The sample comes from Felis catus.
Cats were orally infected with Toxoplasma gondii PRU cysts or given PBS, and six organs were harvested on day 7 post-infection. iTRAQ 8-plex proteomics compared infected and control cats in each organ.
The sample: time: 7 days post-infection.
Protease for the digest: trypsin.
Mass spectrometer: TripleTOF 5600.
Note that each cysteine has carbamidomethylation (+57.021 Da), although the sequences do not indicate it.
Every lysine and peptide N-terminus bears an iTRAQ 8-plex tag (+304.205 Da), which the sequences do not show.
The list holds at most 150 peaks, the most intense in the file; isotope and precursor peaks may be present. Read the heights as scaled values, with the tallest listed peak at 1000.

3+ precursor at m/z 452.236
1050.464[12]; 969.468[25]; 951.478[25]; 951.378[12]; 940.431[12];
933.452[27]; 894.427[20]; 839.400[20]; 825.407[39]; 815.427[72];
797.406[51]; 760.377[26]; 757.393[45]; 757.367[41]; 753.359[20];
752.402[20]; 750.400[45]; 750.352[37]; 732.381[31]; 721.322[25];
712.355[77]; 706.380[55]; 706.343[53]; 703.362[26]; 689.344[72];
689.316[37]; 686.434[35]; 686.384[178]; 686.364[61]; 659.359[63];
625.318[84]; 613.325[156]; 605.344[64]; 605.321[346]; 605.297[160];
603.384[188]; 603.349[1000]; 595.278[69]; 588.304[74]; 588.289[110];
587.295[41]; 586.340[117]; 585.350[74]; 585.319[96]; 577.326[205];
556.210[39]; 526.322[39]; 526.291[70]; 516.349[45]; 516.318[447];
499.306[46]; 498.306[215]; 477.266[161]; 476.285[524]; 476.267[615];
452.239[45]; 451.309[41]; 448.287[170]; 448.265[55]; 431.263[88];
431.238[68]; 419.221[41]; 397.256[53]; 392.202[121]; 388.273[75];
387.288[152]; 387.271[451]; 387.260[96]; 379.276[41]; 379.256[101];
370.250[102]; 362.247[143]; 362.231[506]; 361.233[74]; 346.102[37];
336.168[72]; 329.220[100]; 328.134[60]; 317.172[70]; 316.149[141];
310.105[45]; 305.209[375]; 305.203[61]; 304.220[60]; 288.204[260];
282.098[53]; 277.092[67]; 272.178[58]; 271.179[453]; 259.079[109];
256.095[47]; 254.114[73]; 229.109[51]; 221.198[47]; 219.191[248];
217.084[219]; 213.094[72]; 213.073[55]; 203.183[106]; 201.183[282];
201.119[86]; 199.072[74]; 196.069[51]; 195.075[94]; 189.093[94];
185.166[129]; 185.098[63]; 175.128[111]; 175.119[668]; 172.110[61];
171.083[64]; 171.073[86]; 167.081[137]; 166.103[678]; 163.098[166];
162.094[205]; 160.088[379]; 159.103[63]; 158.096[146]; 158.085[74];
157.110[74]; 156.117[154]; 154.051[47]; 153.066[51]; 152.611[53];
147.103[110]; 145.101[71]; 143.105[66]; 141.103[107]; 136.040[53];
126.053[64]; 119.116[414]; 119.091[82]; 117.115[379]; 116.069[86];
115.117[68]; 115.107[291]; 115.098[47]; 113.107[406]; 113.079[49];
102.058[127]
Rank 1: GNEM(+15.99)SEVLR (prob. 99%)
Chemical formula: C48[13C]7H95N16[15N]O20S; Theoretical neutral mass: 1353.6865 Da; Bond coverage: 8 of 8; From protein: V-type proton ATPase catalytic subunit A (ATP6V1A, A0ABI7XGE4); Residues: 282-290; Organism: Felis catus
Peak identities:
175.12 → y1
288.20 → y2
387.27 → y3
516.32 → y4
603.35 → y5
362.23 → b1
476.29 → b2
605.32 → b3
839.40 → b5
157.11 → y1-H2O
158.10 → y1-NH3
271.18 → y2-NH3
370.25 → y3-NH3
498.31 → y4-H2O
686.38 → y6-CH4SO
732.38 → y6-H2O
815.43 → y7-CH4SO
588.29 → b3-NH3
1050.46 → b7-NH3
448.29 → a2
577.33 → a3
452.24 → parent+++
316.15 → internal SEV
113.11 → tag reporter
115.11 → tag reporter
115.12 → tag reporter
117.12 → tag reporter
119.12 → tag reporter
388.27 → y3 M+1
499.31 → y4-H2O M+1